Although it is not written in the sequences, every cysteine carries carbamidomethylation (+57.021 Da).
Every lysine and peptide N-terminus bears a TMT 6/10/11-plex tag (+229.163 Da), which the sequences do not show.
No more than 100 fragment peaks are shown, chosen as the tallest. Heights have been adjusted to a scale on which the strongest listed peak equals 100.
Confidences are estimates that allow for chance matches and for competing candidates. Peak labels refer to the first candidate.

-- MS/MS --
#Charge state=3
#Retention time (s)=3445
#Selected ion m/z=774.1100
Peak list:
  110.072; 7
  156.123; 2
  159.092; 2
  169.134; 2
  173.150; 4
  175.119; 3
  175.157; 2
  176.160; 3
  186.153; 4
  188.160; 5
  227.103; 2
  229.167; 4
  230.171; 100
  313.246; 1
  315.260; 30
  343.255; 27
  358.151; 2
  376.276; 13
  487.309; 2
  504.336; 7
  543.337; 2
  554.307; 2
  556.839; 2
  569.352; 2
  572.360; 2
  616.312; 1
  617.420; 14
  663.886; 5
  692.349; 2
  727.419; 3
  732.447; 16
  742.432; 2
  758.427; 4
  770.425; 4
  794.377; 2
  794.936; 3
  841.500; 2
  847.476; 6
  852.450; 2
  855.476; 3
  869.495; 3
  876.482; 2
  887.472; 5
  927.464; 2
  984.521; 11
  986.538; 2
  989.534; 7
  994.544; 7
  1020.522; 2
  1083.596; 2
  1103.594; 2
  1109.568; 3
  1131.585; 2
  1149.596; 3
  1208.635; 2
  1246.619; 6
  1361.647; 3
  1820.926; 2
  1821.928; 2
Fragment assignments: y1 +K at 376.276 | y2 +Q at 504.336 | y3 +I at 617.420 | y4 +D at 732.447 | y5 +D at 847.476 | y6 +F at 994.544 | y7 +D at 1109.568 | y8 +V at 1208.635 | y11++ +GEK at 876.482 | y13++ +PE at 989.534 | b1 +I at 343.255 | b3 +PE at 569.352 | b6++ +GEK at 556.839 | b8++ +VD at 663.886 | b10++ +FD at 794.936 | b11++ +D at 852.450 | y2-NH3 at 487.309 | a1 at 315.260 | internal PE at 227.103 | internal KVD at 572.360 | internal PEGEK at 770.425 | internal PEGEKV at 869.495 | intact tag at 230.171
Top candidate: IPEGEKVDFDDIQK
Confidence: 0.99
Molecular formula: C96[13C]12H173N20[15N]3O32; Calculated monoisotopic mass: 2319.2931 Da; Explained intensity: 71%; Cleavages seen: 10 of 13; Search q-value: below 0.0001; Source protein: Troponin T, fast skeletal muscle (Tnnt3, Q9QZ47); Taxon: Mus musculus

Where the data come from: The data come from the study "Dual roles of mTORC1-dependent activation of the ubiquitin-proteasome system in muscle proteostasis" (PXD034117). In terms of species, the sample is from Mus musculus. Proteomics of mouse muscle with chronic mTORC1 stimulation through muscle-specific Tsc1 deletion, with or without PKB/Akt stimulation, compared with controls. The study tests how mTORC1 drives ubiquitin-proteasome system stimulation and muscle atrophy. Proteolysis: trypsin. Data were collected on Q Exactive HF.